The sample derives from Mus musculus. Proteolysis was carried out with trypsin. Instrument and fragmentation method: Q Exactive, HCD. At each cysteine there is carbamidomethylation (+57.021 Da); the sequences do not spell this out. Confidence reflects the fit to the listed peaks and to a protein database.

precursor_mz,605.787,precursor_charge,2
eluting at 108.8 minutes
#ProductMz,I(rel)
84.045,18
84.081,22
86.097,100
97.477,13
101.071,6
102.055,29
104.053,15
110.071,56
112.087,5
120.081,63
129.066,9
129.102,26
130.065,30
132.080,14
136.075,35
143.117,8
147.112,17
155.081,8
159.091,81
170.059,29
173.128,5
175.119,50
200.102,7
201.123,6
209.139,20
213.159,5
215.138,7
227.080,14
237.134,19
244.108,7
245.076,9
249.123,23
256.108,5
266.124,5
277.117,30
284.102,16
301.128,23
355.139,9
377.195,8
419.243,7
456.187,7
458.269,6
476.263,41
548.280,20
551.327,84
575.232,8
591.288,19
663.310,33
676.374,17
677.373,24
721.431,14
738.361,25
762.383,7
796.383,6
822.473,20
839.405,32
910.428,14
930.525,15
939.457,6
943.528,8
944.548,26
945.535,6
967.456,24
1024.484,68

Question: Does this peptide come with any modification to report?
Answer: No modifications to list.

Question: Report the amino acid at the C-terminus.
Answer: Arginine, symbol R.

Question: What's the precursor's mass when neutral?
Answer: 1209.559 Da, i.e. (m/z − 1.00728) × 2.

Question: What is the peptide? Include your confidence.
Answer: WGGATFDVAMR
Posterior probability: 99%
Runners-up: nothing close

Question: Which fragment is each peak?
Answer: immonium M (104.053); immonium R-NH3 (112.087); immonium F (120.081); immonium W (159.091); y1 (175.119); b2 (244.108); b3 (301.128); y3 (377.195); y4 (476.263); y5 (591.288); y6 (738.361); y7 (839.405); y8 (910.428); y9 (967.456); y10 (1024.484)

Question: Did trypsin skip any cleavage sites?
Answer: None.

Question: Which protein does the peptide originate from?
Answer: Pyruvate carboxylase, mitochondrial (Pc, Q05920), residues 607 to 617 (other genes whose proteins hold it: 1).

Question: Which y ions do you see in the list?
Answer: y1, y3, y4, y5, y6, y7, y8, y9 and y10.